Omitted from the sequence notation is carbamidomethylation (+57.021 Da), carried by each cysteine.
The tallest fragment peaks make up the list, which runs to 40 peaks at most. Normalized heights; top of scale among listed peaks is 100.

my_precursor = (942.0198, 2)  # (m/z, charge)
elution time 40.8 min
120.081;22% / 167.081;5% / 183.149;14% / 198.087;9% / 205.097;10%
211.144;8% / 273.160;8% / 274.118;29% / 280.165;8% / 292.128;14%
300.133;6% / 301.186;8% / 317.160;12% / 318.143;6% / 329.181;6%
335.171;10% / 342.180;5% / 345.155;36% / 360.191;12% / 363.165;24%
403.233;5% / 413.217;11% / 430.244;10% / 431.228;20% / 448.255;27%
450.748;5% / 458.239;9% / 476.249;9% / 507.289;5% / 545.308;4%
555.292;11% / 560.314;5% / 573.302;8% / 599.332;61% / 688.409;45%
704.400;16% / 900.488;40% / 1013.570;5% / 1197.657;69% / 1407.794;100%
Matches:
- FGSAIPIPSLPDKQVTGR: firm, 99%
Mods: none; Molecular formula: C85H139N23O25; Calculated mass: 1882.0312 Da; Precursor error: -3.3 ppm; Backbone bonds with an ion: 10 of 17; From protein: Sorting nexin-9 (SNX9, Q9Y5X1)
Matched peaks: imm(F) = 120.081, IP-CO internal = 183.149, b2 = 205.097, IP internal = 211.144, b3-H2O = 274.118, b3 = 292.128, QVT internal = 329.181, a4 = 335.171, b4-H2O = 345.155, b4 = 363.165, a5 = 448.255, b5-H2O = 458.239, b5 = 476.249, y9++ = 507.289, a6 = 545.308, b6-H2O = 555.292, y5 = 560.314, b6 = 573.302, y11++ = 599.332, y6 = 688.409, y13++ = 704.400, y8 = 900.488, y9 = 1013.570, y11 = 1197.657, y13 = 1407.794

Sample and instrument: The sample under study is from Homo sapiens. The digesting enzyme was trypsin. Fragmentation was done with HCD.